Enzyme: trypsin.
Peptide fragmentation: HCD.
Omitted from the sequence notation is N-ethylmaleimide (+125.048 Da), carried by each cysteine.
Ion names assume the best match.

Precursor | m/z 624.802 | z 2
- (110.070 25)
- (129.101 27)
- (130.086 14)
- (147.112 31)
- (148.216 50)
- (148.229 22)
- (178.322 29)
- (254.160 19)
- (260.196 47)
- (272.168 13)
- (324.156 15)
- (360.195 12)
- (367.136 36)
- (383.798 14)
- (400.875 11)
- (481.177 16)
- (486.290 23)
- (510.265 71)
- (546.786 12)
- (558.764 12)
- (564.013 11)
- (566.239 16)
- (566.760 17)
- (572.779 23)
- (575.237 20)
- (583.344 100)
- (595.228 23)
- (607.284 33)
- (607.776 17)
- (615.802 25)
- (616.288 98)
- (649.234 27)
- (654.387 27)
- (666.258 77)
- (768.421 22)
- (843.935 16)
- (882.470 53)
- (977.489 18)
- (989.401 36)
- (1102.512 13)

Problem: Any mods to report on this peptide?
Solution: No modifications to list.

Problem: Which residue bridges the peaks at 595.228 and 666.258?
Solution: The separation is 71.030, consistent with alanine (A) at residue mass 71.037.

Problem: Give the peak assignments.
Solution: 147.112 -> y1 +K, 260.196 -> y2 +L, 486.290 -> y4 +PE, 583.344 -> y5 +P, 654.387 -> y6 +A, 768.421 -> y7 +N, 882.470 -> y8 +N, 510.265 -> y9++ +H, 367.136 -> b3 +DNH, 481.177 -> b4 +N, 595.228 -> b5 +N, 666.258 -> b6 +A, 989.401 -> b9 +PPE, 129.101 -> y1-H2O, 130.086 -> y1-NH3, 558.764 -> y10-NH3++, 649.234 -> b6-NH3, 615.802 -> p-H2O++, 616.288 -> p-NH3++, 324.156 -> internal-PPE, 110.070 -> immonium H

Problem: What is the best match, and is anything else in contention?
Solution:
1. DNHNNAPPELK - near certain